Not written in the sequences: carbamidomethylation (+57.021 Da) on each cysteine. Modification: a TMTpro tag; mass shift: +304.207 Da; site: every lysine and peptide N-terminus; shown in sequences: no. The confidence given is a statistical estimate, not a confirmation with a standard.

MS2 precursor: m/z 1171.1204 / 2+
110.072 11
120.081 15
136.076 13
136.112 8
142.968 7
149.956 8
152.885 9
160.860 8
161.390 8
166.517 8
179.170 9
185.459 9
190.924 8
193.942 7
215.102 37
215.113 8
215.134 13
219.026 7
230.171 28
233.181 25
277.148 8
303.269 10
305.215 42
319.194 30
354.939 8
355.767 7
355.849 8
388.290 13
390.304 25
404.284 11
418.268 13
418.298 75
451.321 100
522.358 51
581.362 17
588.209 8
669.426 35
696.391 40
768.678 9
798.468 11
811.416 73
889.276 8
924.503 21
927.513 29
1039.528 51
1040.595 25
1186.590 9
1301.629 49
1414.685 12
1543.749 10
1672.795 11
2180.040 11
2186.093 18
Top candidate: LYDDIDFDIEEFAK [90%]
Elemental formula: C96[13C]14H163N17[15N]4O34 | Monoisotopic mass: 2340.2022 Da | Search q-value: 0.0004 | Protein match: Cytosolic non-specific dipeptidase (CNDP2, Q96KP4) | Position in protein: 276-289 | Neutral mass: 2340.226 Da
Interpreted peaks: {"451.321": "y1+", "522.358": "y2+", "669.426": "y3+", "798.468": "y4+", "927.513": "y5+", "1040.595": "y6+", "418.298": "b1+", "581.362": "b2+", "696.391": "b3+", "811.416": "b4+", "924.503": "b5+", "1039.528": "b6+", "1186.590": "b7+", "1301.629": "b8+", "1543.749": "b10+", "1672.795": "b11+", "390.304": "a1+", "120.081": "imm(F)", "136.076": "imm(Y)", "305.215": "intact tag"}

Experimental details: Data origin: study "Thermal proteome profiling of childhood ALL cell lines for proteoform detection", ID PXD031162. Taxon: Homo sapiens. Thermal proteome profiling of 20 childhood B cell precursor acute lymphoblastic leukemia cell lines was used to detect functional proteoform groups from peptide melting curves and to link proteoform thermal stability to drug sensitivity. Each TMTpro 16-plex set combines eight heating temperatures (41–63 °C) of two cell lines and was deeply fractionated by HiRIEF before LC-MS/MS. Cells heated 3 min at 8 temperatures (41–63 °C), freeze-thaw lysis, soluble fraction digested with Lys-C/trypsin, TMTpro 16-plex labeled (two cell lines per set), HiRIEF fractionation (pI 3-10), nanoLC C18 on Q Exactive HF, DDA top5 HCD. Recorded for this sample: material: cells; health: childhood B cell precursor acute lymphoblastic leukemia; extract: soluble protein after heat treatment; fraction: 55. Enzyme: trypsin. The instrument was Q Exactive HF, and the fragmentation method was HCD.